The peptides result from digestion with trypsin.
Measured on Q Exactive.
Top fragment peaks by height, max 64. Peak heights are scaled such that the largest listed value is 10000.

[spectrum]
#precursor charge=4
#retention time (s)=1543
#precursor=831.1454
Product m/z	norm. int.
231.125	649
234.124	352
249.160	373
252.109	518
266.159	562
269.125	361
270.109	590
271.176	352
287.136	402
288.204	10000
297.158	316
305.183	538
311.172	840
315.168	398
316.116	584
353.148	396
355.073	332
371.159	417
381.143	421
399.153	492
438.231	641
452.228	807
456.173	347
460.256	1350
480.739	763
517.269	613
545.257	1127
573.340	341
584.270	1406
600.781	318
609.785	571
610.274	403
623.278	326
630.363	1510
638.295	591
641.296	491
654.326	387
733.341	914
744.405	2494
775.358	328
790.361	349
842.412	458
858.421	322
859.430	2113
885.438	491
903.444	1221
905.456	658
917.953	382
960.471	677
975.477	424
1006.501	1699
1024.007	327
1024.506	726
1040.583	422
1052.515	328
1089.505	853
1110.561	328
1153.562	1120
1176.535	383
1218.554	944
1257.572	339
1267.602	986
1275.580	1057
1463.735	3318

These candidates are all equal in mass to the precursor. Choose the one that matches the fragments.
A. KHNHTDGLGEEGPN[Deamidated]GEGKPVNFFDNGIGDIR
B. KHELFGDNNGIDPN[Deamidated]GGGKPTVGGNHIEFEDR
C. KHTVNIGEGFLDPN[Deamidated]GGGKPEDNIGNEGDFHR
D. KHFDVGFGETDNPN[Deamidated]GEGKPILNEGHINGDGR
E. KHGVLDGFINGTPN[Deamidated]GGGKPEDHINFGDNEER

A. b and y ion matches: 28 for A, 3 for B, 2 for C, 1 for D and 1 for E.

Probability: 95%
Assignments:
288.204: y2
1463.735: y13
744.405: y7
859.430: y8
1006.501: y9
630.363: y6
584.270: int PN[Deamidated]GEGK
460.256: y4
903.444: b8
545.257: b10++
1153.562: y10
1275.580: b12
1267.602: y11
1218.554: b11
733.341: b6
1089.505: b10
311.172: int PVN
452.228: b8++
480.739: b9++
1024.506: y19++ iso1
960.471: b9
517.269: b4
638.295: b12++
270.109: int GPN[Deamidated]
316.116: int GEE
609.785: b11++
266.159: b2
252.109: int HN
399.153: int EGPN[Deamidated]
885.438: b8-H2O
842.412: y8-NH3
975.477: y18++
315.168: int EGK
917.953: y17++
271.176: y2-NH3
790.361: b7
456.173: int PN[Deamidated]GEG
573.340: y5
1257.572: b12-H2O
1052.515: y20++
1024.007: y19++
600.781: b11-H2O++
297.158: int EGK-H2O